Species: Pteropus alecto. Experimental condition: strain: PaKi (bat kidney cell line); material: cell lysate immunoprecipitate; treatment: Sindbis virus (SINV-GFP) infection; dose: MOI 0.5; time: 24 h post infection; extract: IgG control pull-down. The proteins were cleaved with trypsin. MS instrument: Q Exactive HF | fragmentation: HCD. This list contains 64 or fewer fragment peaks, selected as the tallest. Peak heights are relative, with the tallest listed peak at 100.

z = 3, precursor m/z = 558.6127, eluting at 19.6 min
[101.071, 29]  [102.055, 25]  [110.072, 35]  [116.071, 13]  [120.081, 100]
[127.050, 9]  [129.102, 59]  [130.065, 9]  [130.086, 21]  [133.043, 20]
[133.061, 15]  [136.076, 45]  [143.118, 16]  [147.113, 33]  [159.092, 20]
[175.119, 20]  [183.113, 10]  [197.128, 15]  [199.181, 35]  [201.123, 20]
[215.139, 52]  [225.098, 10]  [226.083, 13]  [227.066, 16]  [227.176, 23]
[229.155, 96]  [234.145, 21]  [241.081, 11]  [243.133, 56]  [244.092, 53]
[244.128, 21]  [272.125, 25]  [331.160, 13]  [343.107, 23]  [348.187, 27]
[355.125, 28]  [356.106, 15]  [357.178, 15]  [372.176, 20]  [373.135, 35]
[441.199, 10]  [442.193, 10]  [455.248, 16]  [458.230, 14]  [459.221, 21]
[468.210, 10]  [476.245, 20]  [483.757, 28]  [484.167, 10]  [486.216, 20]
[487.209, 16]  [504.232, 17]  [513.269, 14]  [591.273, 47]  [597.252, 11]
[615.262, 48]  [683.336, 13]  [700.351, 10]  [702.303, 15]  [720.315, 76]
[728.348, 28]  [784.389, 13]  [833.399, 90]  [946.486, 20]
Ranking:
1) LEEDQIILEDQNSK (confidence 99%)
Intensity explained: 50% | Cleavages seen: 11 of 13 | Taxon: Pteropus alecto | Residues the ladder does not order: L1-E2, D4-Q5
Identified fragments:
y7: 833.399
y6: 720.315
y1-H2O: 129.102
b2: 243.133
a2: 215.139
b5: 615.262
y5: 591.273
int(EDQ): 373.135
y1: 147.113
imm(Q): 101.071
int(EDQ-H2O): 355.125
b6: 728.348
y3: 348.187
imm(E): 102.055
y4-NH3: 459.221
y1-NH3: 130.086
y2: 234.145
y8: 946.486
y4: 476.245
int(EDQI): 486.216
b3: 372.176
y6-H2O: 702.303
int(DQI): 357.178
y4-H2O: 458.230
y3-NH3: 331.160
b5-H2O: 597.252
a6: 700.351